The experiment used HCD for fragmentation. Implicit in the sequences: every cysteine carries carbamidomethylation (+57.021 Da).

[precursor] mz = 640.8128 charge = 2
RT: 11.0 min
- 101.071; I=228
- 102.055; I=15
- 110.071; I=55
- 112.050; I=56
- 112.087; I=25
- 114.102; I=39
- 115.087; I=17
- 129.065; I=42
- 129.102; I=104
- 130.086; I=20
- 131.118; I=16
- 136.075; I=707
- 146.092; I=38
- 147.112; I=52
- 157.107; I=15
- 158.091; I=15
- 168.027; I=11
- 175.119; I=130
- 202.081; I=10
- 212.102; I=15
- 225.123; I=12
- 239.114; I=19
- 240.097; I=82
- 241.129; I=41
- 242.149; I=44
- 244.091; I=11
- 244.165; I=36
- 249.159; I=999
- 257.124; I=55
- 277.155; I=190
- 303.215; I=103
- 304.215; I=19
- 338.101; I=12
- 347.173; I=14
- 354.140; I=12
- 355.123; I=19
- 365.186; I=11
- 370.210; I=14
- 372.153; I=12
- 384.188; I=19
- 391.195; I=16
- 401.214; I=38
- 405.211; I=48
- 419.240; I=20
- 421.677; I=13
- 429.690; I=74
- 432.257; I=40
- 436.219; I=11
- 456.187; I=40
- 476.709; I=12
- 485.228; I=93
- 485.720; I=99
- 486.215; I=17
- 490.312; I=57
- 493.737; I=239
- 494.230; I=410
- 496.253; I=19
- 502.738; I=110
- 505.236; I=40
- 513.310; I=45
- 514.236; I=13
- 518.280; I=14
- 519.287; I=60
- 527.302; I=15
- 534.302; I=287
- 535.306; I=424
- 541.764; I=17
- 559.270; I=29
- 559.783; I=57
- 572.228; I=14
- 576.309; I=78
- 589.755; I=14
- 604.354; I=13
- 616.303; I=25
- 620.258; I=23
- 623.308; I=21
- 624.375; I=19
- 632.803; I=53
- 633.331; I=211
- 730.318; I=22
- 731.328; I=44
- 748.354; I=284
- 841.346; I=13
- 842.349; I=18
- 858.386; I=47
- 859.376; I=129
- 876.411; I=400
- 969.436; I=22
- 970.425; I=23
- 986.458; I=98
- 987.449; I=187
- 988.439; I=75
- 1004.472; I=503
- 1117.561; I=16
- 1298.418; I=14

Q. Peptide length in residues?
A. Its length is 10 residues.

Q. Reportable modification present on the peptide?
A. Negative.

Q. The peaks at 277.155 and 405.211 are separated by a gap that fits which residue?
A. A residue mass of 128.059, that of glutamine (Q), matches the observed gap of 128.056.

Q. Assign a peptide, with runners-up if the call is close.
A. YIQQDNSERK (prob. 99%)

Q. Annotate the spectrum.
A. imm(Q) 101.071, imm(E) 102.055, imm(R-NH3) 112.087, y1-H2O 129.102, y1-NH3 130.086, imm(Y) 136.075, y1 147.112, int(NS) 202.081, int(IQ) 242.149, int(QD) 244.091, a2 249.159, int(QQ) 257.124, b2 277.155, y2 303.215, int(IQQ) 370.210, int(QQD) 372.153, b3 405.211, y3 432.257, y8-H2O 2+ 493.737, y8-NH3 2+ 494.230, y8 2+ 502.738, y4 519.287, y5-NH3 616.303, y5 633.331, y6-NH3 731.328, y6 748.354, y7-NH3 859.376, y7 876.411, y8-H2O 986.458, y8-NH3 987.449, y8 1004.472, y9 1117.561

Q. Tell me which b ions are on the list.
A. b2 and b3.

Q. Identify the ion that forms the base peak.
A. The peak at m/z 249.159 is the ion a2, which here means the first 2 residues (YI), charge 1+, minus CO.

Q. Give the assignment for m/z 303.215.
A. That peak, m/z 303.215, is y2: the last 2 residues (RK), charge 1+.